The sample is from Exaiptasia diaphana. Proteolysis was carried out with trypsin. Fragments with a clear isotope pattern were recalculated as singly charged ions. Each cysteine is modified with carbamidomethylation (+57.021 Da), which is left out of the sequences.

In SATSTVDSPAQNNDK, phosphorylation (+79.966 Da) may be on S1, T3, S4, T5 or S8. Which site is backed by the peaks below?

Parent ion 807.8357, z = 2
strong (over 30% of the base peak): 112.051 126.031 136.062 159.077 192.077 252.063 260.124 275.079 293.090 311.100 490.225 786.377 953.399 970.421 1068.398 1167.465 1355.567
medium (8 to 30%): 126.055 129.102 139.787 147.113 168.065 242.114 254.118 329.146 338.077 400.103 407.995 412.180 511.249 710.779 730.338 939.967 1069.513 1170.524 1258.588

The site turns out to be S8: SATSTVDS(ph)PAQNNDK. A fit to y9 at 1068.398 and y10 at 1167.465 is obtained with S8 and not with T5. The ions y9 at 1068.398 and y10 at 1167.465 fit S8 and not S4. The site that agrees with b3 at 260.124, y9 at 1068.398 and y10 at 1167.465 is S8 and not T3.

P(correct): 99%
Explained peaks:
m/z 970.421: y9-H3PO4
m/z 786.377: y7
m/z 1068.398: y9
m/z 490.225: y4
m/z 1167.465: y10
m/z 260.124: b3
m/z 159.077: b2
m/z 1355.567: y12
m/z 329.146: b4-H2O
m/z 129.102: y1-H2O
m/z 1170.524: y11-H3PO4
m/z 242.114: b3-H2O
m/z 147.113: y1